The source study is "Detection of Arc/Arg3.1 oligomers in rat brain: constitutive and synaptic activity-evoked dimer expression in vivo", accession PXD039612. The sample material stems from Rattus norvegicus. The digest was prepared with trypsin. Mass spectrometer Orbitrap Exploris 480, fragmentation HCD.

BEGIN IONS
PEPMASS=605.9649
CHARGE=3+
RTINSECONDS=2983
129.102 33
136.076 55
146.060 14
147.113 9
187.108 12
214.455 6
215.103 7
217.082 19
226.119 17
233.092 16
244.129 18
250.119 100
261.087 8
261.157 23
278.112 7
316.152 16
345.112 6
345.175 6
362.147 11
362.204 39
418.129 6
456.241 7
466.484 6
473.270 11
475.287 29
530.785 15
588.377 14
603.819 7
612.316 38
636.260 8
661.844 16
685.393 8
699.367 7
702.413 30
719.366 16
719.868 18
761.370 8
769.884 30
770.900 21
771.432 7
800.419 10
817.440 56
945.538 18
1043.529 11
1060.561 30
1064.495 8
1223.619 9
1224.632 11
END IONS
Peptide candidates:
1) NYTDVYDKN(+0.98)NLLTNK | 0.95
Modified residues: deamidation on N9
Mass error: +2.3 ppm
Backbone bonds with an ion: 13 of 14
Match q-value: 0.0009
Species: Rattus norvegicus
Order not shown by the fragments: N1-Y2
Peak assignments: 147.113 is y1 +K, 261.157 is y2 +N, 362.204 is y3 +T, 475.287 is y4 +L, 588.377 is y5 +L, 702.413 is y6 +N, 817.440 is y7 +N(+0.98), 945.538 is y8 +K, 473.270 is y8^2+, 1060.561 is y9 +D, 530.785 is y9^2+, 1223.619 is y10 +Y, 612.316 is y10^2+, 661.844 is y11^2+ +V, 719.366 is y12^2+ +D, 769.884 is y13^2+ +T, 278.112 is b2 +NY, 129.102 is y1-18, 244.129 is y2-17, 345.175 is y3-17, 685.393 is y6-17, 800.419 is y7-17, 1043.529 is y9-17, 761.370 is y13-17^2+, 261.087 is b2-17, 250.119 is a2, 187.108 is internal DV-28, 215.103 is internal DV, 217.082 is internal TD, 316.152 is internal TDV, 456.241 is internal N(+0.98)NLL, 136.076 is immonium Y, 719.868 is y12^2+ isotope, 1224.632 is y10 isotope